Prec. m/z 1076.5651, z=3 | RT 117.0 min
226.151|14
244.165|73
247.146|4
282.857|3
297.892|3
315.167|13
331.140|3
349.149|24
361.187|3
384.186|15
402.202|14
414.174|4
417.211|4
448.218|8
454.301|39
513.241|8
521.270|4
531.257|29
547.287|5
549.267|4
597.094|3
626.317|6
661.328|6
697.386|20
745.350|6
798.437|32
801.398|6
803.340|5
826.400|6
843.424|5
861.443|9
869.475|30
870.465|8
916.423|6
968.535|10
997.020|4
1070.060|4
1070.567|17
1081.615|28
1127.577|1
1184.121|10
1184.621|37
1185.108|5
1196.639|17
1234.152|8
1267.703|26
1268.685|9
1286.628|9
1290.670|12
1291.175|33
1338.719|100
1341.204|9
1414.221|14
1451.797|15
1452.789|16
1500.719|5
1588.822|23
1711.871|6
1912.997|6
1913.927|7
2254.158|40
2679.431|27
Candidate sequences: {"TVNSFVNVIDFFQQHIAADLVATGGEPIPK": "high, 99%"}
PTMs: none | Formula: C148H227N37O44 | Share of listed intensity explained: 75% | Bonds covered: 18 of 29 | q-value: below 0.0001 | From protein: Importin N-terminal domain-containing protein (SMACR_04482, A0A8S9A044) | Position in protein: 441-470 | Species: Sordaria macrospora | Residues whose order the peaks leave open: T1-N3, N7-V8, F11-H15, G24-E26, P27-I28, P29-K30
Ion assignments: 244.165 = y2; 454.301 = y4; 697.386 = y7; 798.437 = y8; 869.475 = y9; 968.535 = y10; 1081.615 = y11; 1196.639 = y12; 1267.703 = y13; 1338.719 = y14; 1451.797 = y15; 1070.060 = y20++; 2254.158 = y21; 1127.577 = y21++; 1184.121 = y22++; 1290.670 = y24++; 2679.431 = y25; 315.167 = b3; 402.202 = b4; 549.267 = b5; 861.443 = b8; 384.186 = b4-H2O; 531.257 = b5-H2O; 745.350 = b7-NH3; 843.424 = b8-H2O; 521.270 = a5; 1070.567 = precursor-H2O+++; 247.146 = internal FV; 331.140 = internal NSF-H2O; 349.149 = internal NSF; 361.187 = internal FVN; 448.218 = internal VNSF; 1291.175 = y24++ M+1; 1452.789 = y15 M+1

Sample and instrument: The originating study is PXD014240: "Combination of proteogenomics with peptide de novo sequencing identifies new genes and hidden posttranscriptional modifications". The origin of the sample is Sordaria macrospora. Sample details: strain: R19027 (wild type); genotype: wild type; genome: PRJNA391581; material: mycelium; time: 7 days; medium: BMM liquid medium; method: trypsin digestion, pH 8. Protein cleavage by trypsin.